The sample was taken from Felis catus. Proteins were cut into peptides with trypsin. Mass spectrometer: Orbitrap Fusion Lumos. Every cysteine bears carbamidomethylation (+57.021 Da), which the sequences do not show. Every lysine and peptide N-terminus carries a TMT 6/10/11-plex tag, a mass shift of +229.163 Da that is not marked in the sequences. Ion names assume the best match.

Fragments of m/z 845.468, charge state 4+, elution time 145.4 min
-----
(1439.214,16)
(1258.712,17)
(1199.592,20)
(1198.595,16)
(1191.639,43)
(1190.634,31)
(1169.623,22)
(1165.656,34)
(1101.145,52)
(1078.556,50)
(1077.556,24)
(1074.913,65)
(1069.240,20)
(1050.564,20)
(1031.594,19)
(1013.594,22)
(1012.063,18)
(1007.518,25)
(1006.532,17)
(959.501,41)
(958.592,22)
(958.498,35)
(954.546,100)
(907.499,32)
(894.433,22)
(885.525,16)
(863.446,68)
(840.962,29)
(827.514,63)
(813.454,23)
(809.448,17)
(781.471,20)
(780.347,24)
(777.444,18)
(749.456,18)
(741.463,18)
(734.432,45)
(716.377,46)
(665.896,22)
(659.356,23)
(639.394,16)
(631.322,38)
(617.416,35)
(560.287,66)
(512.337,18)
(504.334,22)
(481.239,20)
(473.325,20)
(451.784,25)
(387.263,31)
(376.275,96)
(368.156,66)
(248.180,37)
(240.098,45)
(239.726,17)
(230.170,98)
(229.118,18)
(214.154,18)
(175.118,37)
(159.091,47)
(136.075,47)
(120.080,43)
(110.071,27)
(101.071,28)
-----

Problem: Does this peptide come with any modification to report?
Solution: No.

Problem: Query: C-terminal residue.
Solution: Arginine, symbol R.

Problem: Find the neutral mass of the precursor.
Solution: Neutral mass = 4 × (m/z − 1.00728) = 3377.843 Da.

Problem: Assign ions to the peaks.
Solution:
m/z 230.170: cleaved tag
m/z 863.446: b6
m/z 560.287: b3
m/z 1101.145: y15²⁺
m/z 159.091: W immonium
m/z 716.377: b5
m/z 734.432: y15³⁺
m/z 120.080: F immonium
m/z 175.118: y1
m/z 1165.656: y16²⁺
m/z 907.499: y19³⁺
m/z 387.263: y4²⁺
m/z 840.962: p-H2O⁴⁺
m/z 101.071: Q immonium
m/z 451.784: y5²⁺
m/z 659.356: b4
m/z 1013.594: y6-H2O
m/z 665.896: y9²⁺
m/z 958.592: y12²⁺
m/z 1031.594: y6
m/z 777.444: y16³⁺
m/z 1258.712: y17²⁺
m/z 639.394: y12³⁺
m/z 885.525: y5-NH3

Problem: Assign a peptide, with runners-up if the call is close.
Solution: SQDVGFWEGEVVKELSVEEQIKR
Certainty: 99%

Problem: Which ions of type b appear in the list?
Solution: b3, b4, b5 and b6.

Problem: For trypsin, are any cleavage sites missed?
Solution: 2, namely after K13 and K22.

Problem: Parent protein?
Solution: LIM zinc-binding domain-containing protein (LIMA1, A0ABI8ABU0), residues 746 to 768.